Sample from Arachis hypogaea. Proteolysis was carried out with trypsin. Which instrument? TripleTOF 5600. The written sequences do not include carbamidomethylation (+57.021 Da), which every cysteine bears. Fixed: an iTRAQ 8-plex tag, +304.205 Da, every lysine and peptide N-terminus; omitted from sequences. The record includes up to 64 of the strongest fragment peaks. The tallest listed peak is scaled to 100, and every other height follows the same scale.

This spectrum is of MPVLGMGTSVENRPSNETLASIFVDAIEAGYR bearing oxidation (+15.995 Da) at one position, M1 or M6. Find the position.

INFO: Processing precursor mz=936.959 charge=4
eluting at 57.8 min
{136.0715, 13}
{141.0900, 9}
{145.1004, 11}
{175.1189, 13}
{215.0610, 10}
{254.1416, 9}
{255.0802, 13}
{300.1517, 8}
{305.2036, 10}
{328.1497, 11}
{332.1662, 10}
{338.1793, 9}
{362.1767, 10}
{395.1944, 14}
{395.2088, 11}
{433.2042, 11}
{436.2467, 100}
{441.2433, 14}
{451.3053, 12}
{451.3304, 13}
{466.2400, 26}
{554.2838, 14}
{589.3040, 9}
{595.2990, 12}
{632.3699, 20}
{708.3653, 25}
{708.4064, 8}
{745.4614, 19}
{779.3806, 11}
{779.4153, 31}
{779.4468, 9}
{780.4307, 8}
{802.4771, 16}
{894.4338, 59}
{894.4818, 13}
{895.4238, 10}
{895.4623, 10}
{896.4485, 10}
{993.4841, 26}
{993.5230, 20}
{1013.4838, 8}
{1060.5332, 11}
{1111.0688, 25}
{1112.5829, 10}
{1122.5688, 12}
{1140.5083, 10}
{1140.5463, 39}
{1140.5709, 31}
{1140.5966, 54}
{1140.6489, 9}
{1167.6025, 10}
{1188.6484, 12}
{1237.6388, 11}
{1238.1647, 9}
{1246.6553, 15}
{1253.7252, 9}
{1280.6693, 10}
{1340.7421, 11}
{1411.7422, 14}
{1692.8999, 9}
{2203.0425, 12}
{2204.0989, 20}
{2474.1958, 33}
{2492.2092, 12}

The ions b1 at 436.2467, b3 at 632.3699 and b4 at 745.4614 fit M6 and not M1. The modification is on M6: MPVLGM(+15.99)GTSVENRPSNETLASIFVDAIEAGYR.

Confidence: 0.99
Assignments:
mz,ion
436.2467,b1
894.4338,y8
2474.1958,b21-H2O
779.4153,y7
1140.5709,y10
466.2400,y4
993.4841,y9
1111.0688,b18 2+
708.3653,y6
632.3699,b3
2204.0989,b18-NH3
745.4614,b4
802.4771,b5
1411.7422,y13
175.1189,y1
2203.0425,b18-H2O
2492.2092,b21
1122.5688,y10-H2O
1237.6388,b21-H2O 2+
1060.5332,b17 2+
395.2088,y3
895.4623,b14 2+
1167.6025,b19 2+
338.1793,y2
1692.8999,b13